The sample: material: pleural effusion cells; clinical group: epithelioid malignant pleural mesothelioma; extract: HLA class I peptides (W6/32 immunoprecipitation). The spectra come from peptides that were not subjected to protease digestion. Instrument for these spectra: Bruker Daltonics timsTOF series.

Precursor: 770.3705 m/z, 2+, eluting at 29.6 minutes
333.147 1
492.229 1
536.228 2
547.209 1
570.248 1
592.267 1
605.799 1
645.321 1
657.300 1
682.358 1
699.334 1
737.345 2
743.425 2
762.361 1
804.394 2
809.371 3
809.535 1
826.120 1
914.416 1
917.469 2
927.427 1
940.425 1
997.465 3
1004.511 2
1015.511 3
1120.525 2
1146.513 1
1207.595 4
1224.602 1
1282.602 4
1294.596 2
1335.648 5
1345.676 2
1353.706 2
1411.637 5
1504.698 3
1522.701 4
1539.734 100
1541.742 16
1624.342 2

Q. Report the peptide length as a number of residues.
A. Residues: 12.

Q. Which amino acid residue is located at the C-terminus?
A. The residue is tryptophan (W).

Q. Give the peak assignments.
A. y2 333.147; b4 536.228; y5-H2O 699.334; y6 804.394; y7 917.469; y8 1004.511; b10 1207.595; y10 1282.602; b11 1335.648; y11 1411.637; precursor 1539.734

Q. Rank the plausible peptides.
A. KEYDSISRLDQW
Confidence in the match: high, 99%

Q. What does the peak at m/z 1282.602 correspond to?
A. It is y10 at m/z 1282.602: the last 10 residues (YDSISRLDQW), charge 1+.

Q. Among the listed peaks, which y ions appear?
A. y2, y6, y7, y8, y10 and y11.